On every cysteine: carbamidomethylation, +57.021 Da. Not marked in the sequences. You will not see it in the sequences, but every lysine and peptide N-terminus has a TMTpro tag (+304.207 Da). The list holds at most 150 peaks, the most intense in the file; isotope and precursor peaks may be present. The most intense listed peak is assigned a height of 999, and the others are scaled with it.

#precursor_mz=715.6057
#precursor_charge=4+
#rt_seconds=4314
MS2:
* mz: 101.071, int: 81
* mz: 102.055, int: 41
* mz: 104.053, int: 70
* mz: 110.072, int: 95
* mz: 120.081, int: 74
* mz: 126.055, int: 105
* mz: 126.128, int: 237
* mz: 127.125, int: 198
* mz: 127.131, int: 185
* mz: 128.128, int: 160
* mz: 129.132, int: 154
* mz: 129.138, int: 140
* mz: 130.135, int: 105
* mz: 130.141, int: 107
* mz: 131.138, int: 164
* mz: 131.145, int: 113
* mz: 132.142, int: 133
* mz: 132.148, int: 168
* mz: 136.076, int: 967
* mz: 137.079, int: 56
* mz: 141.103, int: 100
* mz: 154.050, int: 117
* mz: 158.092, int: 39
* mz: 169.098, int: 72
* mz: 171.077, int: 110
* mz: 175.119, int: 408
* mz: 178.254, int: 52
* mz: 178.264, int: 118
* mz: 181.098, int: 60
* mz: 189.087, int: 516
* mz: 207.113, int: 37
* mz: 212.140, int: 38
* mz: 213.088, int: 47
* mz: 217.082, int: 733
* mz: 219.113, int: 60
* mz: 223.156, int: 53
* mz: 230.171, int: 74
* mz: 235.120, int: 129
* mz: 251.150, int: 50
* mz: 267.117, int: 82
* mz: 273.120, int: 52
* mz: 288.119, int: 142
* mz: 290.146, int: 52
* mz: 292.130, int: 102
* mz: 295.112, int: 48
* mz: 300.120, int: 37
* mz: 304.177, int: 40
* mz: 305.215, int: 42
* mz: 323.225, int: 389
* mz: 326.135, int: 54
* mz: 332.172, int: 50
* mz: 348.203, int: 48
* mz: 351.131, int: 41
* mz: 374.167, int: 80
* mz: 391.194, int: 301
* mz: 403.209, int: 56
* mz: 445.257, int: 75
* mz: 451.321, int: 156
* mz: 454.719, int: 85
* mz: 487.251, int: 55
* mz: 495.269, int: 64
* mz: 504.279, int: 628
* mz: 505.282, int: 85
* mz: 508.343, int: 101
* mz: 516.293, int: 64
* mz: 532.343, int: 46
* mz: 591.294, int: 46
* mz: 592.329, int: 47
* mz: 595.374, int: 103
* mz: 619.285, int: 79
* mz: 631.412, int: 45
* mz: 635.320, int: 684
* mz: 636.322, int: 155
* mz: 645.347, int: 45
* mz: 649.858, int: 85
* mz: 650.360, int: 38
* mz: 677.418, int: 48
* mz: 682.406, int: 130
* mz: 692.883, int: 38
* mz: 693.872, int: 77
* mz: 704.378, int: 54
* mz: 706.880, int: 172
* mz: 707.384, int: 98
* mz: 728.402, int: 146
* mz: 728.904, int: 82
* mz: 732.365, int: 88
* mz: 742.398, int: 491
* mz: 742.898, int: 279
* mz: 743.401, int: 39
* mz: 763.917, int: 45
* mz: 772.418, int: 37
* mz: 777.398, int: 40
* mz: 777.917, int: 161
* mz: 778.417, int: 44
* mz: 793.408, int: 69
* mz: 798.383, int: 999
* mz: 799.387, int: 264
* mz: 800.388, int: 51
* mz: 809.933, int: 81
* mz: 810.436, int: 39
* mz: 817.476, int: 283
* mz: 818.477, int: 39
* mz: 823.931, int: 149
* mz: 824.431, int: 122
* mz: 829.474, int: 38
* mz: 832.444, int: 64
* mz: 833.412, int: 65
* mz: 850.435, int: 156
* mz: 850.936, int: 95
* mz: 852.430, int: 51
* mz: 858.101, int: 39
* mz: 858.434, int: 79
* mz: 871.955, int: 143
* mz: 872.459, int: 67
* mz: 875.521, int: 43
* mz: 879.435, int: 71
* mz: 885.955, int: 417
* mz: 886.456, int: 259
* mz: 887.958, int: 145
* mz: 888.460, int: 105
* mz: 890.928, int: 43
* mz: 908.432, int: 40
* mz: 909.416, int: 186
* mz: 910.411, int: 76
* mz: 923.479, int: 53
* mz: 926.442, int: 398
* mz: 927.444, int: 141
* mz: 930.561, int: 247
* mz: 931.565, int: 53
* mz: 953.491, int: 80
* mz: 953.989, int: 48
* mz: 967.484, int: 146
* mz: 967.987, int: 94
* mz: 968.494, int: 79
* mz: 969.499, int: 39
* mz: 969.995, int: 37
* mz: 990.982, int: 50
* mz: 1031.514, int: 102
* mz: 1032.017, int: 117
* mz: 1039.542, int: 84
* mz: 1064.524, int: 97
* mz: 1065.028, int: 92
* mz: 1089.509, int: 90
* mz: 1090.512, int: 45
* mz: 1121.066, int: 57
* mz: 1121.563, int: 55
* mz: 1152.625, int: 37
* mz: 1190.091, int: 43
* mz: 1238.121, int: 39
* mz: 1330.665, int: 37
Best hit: SEAPPHIFSISDNAYQYMLTDR, 99%
Chemical formula: C121[13C]7H192N30[15N]2O40S
Error: +2.3 ppm
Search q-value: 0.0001
Order not shown by the fragments: S1-A3, P4-D12
Annotation: immonium Q at 101.071, immonium E at 102.055, immonium M at 104.053, immonium H at 110.072, immonium F at 120.081, tag reporter at 126.128, tag reporter at 127.125, tag reporter at 127.131, tag reporter at 128.128, tag reporter at 129.132, tag reporter at 129.138, tag reporter at 130.135, tag reporter at 130.141, tag reporter at 131.138, tag reporter at 131.145, tag reporter at 132.142, tag reporter at 132.148, immonium Y at 136.076, immonium Y 13C at 137.079, internal-AP-28 at 141.103, y1-17 at 158.092, internal-AP at 169.098, y1 at 175.119, internal-TD-28 at 189.087, internal-TD at 217.082, internal-HI-28 at 223.156, internal-PH at 235.120, internal-HI at 251.150, internal-YM-28 at 267.117, y2-17 at 273.120, y2 at 290.146, internal-YQ at 292.130, internal-YM at 295.112, whole tag at 305.215, internal-PPH at 332.172, internal-PHI at 348.203, y3-17 at 374.167, y3 at 391.194, internal-APPH at 403.209, internal-PPHI at 445.257, y7-18^2 at 454.719, y4-17 at 487.251, internal-PHIF at 495.269, y4 at 504.279, y4 13C at 505.282, b3 at 592.329, y5 at 635.320, y5 13C at 636.322, b12^2 at 793.408, y6 at 798.383, y6 13C at 799.387, y6 13C2 at 800.388, b13^2 at 850.435, b13^2 13C at 850.936, b14^2 at 885.955, b14^2 13C at 886.456, y7-18 at 908.432, y7-17 at 909.416, y7-17 13C at 910.411, y7 at 926.442, y7 13C at 927.444, b15^2 at 967.484, b15^2 13C at 967.987, b15^2 13C2 at 968.494, b16^2 at 1031.514, b16^2 13C at 1032.017, y8 at 1089.509, y8 13C at 1090.512
Looks chimeric with: INVADLPDSSFSSGK [z=3] - y1 at 451.321, y2 at 508.343, b2 at 532.343, y3 at 595.374, b3 at 631.412, y4 at 682.406, b5 at 817.476, y5 at 829.474, b6 at 930.561

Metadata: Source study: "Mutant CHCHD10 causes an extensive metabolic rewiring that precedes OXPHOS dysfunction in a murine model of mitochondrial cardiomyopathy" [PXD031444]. Taxon: Mus musculus. Proteins were digested with trypsin. Data were collected with HCD fragmentation on Orbitrap Fusion Lumos.